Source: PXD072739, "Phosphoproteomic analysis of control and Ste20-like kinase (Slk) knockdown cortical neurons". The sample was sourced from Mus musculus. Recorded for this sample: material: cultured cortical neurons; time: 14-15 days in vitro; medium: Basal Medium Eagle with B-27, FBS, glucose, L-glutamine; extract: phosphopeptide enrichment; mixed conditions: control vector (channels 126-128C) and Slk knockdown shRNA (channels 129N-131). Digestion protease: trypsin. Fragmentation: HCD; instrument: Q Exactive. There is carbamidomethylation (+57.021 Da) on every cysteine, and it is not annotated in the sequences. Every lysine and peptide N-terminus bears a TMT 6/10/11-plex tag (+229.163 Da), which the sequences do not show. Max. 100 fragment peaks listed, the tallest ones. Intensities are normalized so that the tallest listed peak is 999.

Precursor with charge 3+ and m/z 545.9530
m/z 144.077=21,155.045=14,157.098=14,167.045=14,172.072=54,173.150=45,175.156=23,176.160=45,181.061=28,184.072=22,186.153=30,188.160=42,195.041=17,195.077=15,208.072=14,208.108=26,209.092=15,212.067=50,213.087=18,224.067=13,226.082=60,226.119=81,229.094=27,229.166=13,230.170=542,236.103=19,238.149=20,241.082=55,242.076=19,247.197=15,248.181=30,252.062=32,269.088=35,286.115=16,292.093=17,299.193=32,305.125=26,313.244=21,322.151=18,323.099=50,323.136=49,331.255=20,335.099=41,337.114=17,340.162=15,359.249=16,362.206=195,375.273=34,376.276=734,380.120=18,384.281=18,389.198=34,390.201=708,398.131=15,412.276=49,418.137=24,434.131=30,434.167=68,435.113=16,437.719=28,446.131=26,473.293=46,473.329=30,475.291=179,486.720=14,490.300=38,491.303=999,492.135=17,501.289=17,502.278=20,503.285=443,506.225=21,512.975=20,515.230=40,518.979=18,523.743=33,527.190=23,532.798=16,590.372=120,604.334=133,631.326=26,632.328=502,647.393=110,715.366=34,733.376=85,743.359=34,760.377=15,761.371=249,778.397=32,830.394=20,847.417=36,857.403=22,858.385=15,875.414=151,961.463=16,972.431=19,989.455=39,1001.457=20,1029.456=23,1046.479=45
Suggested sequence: CIEENNGVDK 0.85; CLEENNGVDK 0.15
Mods: only the fixed ones
Calculated mass: 1634.8340 Da
Share of listed intensity explained: 74%
Backbone bonds with an ion: 9 of 9
Observed mass: 1634.837 Da
Residues whose order the peaks leave open: none
Ion assignments, taking the likeliest candidate:
- 144.077: int(NG-CO)
- 157.098: int(GV)
- 172.072: int(NG)
- 229.094: int(NN)
- 230.170: cleaved tag
- 286.115: int(NNG)
- 359.249: y1-NH3
- 362.206: a1
- 376.276: y1
- 390.201: b1
- 473.293: y2-H2O
- 475.291: a2
- 491.303: y2
- 503.285: b2
- 590.372: y3
- 604.334: a3
- 632.328: b3
- 647.393: y4
- 733.376: a4
- 743.359: b4-H2O
- 761.371: b4
- 847.417: a5
- 857.403: b5-H2O
- 858.385: b5-NH3
- 875.414: b5
- 961.463: a6
- 972.431: b6-NH3
- 989.455: b6
- 1029.456: b7-NH3
- 1046.479: b7